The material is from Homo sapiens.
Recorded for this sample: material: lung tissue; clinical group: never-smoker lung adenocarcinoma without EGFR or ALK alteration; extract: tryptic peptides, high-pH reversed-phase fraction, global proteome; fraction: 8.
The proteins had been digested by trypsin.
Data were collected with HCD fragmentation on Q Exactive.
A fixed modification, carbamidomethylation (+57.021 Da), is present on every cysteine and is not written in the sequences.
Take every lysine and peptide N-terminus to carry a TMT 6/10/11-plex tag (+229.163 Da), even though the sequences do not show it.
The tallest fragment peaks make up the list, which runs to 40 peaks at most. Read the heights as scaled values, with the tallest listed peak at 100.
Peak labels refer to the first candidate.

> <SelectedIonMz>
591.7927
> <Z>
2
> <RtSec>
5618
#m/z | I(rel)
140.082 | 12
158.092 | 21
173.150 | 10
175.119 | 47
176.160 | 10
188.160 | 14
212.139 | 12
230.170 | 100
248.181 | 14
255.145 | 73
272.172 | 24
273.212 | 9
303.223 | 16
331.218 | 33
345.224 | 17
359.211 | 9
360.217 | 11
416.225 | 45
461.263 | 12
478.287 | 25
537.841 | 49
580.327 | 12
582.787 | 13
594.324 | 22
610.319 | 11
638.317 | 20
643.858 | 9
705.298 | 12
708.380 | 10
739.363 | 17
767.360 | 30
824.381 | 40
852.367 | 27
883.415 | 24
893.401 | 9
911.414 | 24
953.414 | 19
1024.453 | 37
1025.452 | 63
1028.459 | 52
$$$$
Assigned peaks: y(1) +R = 175.119, y(2) +P = 272.172, y(4) +GS = 416.225, y(6) +CE = 705.298, y(7) +F = 852.367, b(1) +T = 331.218, b(2) +F = 478.287, b(3) +C = 638.317, b(4) +E = 767.360, b(5) +G = 824.381, b(6) +S = 911.414, y(1)-NH3 = 158.092, y(2)-NH3 = 255.145, b(6)-H2O = 893.401, a(1) = 303.223, a(3) = 610.319, a(4) = 739.363, a(6) = 883.415, p-H2O++ = 582.787, cleaved tag = 230.170
Top hit: TFCEGSPR
Confidence: very strong
Also possible: none
Modified residues: only the fixed ones
Calculated mass: 1181.5702 Da
Precursor error: +0.5 ppm
Matched intensity: 60%
Bond coverage: 7 of 7
From protein: 2-5A-dependent ribonuclease (RNASEL, Q05823)
Taxon: Homo sapiens
Stretches of unproven order: none